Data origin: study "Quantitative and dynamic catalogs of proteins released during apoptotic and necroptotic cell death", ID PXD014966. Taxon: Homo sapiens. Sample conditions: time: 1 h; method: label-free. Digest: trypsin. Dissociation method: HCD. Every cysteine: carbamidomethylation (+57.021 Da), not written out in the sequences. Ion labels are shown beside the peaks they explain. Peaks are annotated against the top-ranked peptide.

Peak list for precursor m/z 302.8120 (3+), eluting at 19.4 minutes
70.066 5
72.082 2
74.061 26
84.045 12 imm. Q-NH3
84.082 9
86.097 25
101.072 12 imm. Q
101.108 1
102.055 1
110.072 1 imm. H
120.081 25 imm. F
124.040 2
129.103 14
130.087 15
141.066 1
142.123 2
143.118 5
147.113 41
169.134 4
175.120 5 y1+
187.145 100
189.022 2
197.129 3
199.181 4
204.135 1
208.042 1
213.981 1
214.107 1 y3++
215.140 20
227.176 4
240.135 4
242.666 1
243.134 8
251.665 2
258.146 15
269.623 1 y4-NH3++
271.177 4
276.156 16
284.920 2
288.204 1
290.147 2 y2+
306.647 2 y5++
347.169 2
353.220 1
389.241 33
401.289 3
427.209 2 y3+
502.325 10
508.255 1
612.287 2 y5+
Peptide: FFGQHDR (good, 90%)
Mods: none
Formula: C41H55N13O11
Theoretical neutral mass: 905.4144 Da
Matched intensity: 14%
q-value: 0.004
Protein: MYND-type zinc finger-containing chromatin reader ZMYND8 (ZMYND8, Q9ULU4)
Order taken from the database: G3-Q4